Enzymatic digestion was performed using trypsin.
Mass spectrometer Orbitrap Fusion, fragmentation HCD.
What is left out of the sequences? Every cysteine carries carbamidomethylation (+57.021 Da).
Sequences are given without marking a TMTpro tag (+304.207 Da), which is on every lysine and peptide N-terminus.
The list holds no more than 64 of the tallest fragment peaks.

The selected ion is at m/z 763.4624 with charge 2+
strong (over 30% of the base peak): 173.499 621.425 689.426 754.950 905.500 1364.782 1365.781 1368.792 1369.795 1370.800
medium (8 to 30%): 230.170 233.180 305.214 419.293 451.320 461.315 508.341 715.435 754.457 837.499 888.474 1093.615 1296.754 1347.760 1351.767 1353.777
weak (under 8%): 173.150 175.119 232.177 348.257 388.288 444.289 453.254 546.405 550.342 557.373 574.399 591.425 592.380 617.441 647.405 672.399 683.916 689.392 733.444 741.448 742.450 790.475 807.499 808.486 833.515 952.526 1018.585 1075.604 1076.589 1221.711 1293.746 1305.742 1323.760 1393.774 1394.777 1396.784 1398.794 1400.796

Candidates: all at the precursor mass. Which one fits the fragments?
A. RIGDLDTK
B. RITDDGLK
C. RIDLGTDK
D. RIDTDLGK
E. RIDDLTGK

Answer: D
How many b and y ions does each candidate match? 5 for A, 9 for B, 7 for C, 13 for D and 9 for E.

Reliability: 99%
Ion assignments: cleaved tag (305.214), y_1 (451.320), b_5++ (453.254), b_1 (461.315), y_2 (508.341), a_2 (546.405), b_2-NH3 (557.373), b_2 (574.399), y_3 (621.425), b_3-NH3 (672.399), b_3 (689.426), p-H2O++ (754.457), p-NH3++ (754.950), b_4 (790.475), y_5 (837.499), b_5-NH3 (888.474), b_5 (905.500), y_6 (952.526), b_6 (1018.585), b_7 (1075.604)